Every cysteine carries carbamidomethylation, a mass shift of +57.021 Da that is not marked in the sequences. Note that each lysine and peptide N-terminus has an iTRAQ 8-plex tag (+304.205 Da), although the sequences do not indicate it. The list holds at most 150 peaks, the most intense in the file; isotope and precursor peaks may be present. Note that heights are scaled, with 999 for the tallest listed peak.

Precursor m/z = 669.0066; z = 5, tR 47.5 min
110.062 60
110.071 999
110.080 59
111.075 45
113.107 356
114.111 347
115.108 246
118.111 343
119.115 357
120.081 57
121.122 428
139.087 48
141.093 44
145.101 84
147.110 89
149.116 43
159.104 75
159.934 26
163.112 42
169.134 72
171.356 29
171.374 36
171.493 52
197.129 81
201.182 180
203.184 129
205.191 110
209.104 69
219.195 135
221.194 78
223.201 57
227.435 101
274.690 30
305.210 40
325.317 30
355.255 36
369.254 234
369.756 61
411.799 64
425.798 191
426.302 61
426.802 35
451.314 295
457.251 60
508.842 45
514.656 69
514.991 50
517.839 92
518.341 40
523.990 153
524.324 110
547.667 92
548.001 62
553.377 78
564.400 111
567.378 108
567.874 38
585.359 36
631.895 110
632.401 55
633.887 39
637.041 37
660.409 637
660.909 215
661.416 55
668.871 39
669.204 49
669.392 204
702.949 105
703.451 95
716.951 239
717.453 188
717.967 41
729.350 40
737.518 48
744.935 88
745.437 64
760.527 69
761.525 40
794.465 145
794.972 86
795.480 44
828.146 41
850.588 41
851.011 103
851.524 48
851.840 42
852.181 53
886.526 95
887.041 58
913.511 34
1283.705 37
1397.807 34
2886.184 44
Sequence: KLPSVEGLHAIVVSDRDGVPVIK (confidence 99%)
Modified residues: only the fixed ones
Chemical formula: C130[13C]21H258N39[15N]3O41
Precursor error: -1.3 ppm
Share of listed intensity explained: 72%
Cleavages seen: 15 of 22
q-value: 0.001
Observed mass: 3339.997 Da
Residues whose order the peaks leave open: P3-S4, V13-G18, P20-V21
Matched peaks:
y1+	451.31
y2+	564.40
y4+	760.53
y11++	744.94
y12++	794.47
y13++	851.01
y14++	886.53
y15+++	637.04
b1+	737.52
b1++	369.25
b2+	850.59
b2++	425.80
b4++	517.84
b5++	567.38
b6++	631.90
b7++	660.41
b8++	716.95
b9+++	523.99
b10+++	547.67
b11+++	585.36
b18+++	828.15
b4-H2O++	508.84
internal-VP-CO	169.13
internal-VP	197.13
internal-HA	209.10
imm. H	110.07
cleaved tag	305.21
tag reporter	113.11
tag reporter	114.11
tag reporter	115.11
tag reporter	118.11
tag reporter	119.12
tag reporter	121.12
imm. H iso1	111.08
b1++ iso1	369.76
b2++ iso1	426.30
b2++ iso2	426.80
b4++ iso1	518.34
b9+++ iso1	524.32
b10+++ iso1	548.00
b6++ iso1	632.40
b7++ iso1	660.91
b7++ iso2	661.42
b8++ iso1	717.45
y11++ iso1	745.44
y4+ iso1	761.53
y12++ iso1	794.97
y12++ iso2	795.48

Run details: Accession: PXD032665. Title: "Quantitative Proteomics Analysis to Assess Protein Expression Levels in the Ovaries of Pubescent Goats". Source organism: Capra hircus. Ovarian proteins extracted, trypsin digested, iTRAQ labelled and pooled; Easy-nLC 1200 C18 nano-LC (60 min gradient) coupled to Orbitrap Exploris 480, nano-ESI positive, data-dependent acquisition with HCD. Experimental condition: strain: Anhui white goat; material: ovary; itraq mix: prepubertal and pubertal ovaries. Protein cleavage by trypsin.